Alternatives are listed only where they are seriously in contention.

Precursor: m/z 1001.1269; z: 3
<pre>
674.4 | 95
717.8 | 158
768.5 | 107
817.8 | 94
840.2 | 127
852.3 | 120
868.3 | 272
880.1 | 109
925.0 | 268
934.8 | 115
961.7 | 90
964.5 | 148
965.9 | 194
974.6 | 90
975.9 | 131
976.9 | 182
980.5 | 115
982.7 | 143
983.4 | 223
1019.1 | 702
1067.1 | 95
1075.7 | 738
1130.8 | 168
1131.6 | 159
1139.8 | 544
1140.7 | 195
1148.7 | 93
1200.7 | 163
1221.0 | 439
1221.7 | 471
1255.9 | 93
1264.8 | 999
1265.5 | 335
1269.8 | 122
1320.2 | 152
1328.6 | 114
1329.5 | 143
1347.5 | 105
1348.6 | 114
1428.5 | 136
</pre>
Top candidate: TDEQSYQLSTLTVTSPSNHNGDTSQYK, 99%
PTMs: none
Theoretical neutral mass: 3000.3585 Da
Precursor mass error: +0.1 ppm
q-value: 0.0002
Order not shown by the fragments: T1-E3, P16-N18, H19-Y26
Ion assignments:
674.4,y12^2
717.8,y13^2
768.5,y14^2
817.8,y15^2
852.3,b7
868.3,y16^2
925.0,y17^2
975.9,y18^2
976.9,b18^2
1019.1,y19^2
1075.7,y20^2
1139.8,y21^2
1221.0,y22^2
1264.8,y23^2
1328.6,y24^2
1347.5,y12
1428.5,b26^2

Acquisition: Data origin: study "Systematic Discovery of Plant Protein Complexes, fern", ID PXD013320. Sample from Ceratopteris richardii. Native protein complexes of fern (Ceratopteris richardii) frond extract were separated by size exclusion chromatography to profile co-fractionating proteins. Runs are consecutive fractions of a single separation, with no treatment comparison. Recorded for this sample: run type: fraction series; material: frond extract; extract: native extract, size exclusion chromatography. The peptides result from digestion with trypsin. MS instrument: Orbitrap Fusion. Fragment tolerance: 0.5 m/z.